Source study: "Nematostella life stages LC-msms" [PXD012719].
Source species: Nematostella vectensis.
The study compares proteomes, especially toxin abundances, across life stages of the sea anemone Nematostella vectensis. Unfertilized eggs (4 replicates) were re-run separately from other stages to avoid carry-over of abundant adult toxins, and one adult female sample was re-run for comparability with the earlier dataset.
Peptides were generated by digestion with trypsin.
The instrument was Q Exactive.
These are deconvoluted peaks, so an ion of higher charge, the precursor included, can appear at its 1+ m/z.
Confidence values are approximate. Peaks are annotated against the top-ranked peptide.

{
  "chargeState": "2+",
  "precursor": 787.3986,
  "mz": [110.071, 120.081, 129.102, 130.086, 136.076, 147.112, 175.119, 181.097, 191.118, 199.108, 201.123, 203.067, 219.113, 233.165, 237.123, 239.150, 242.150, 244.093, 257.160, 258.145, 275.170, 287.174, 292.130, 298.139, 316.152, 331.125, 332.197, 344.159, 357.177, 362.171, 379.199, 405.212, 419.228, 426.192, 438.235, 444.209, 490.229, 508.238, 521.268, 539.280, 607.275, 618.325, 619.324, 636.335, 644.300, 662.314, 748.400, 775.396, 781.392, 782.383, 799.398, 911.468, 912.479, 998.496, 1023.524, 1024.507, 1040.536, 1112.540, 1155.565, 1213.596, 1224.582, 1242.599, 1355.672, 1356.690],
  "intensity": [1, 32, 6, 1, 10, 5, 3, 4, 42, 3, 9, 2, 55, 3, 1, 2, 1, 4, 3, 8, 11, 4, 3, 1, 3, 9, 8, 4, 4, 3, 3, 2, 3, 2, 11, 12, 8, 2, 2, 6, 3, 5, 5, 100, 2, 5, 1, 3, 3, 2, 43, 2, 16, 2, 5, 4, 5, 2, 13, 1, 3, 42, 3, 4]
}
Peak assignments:
120.081: F immonium
129.102: y1-H2O
130.086: y1-NH3
136.076: Y immonium
147.112: y1
181.097: internal-PT-H2O
191.118: a2
199.108: internal-PT
201.123: internal-IS
203.067: internal-SD
219.113: b2
242.150: internal-QL
244.093: internal-DQ
257.160: y2-H2O
258.145: y2-NH3
275.170: y2
292.130: internal-YQ
298.139: internal-ISD-H2O
316.152: internal-ISD
331.125: internal-SDQ
332.197: b3
344.159: internal-YPT-H2O
357.177: internal-DQL
362.171: internal-YPT
405.212: internal-QLY
419.228: b4
438.235: y3
444.209: internal-ISDQ
490.229: internal-PTYQ
521.268: y4-H2O
539.280: y4
618.325: y5-H2O
636.335: y5
644.300: b6-H2O
662.314: b6
775.396: b7
781.392: y6-H2O
799.398: y6
912.479: y7
1040.536: y8
1155.565: y9
1224.582: y10-H2O
1242.599: y10
1355.672: y11
Top candidate: AFISDQLYPTYQK (confidence 0.99)
Modified residues: none
Molecular formula: C74H108N16O22
Intensity explained: 90%
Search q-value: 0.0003
Source protein: Gamma-interferon-inducible lysosomal thiol reductase (NEMVEDRAFT_v1g246231, A7SMR3)
Organism: Nematostella vectensis
Order taken from the database: A1-F2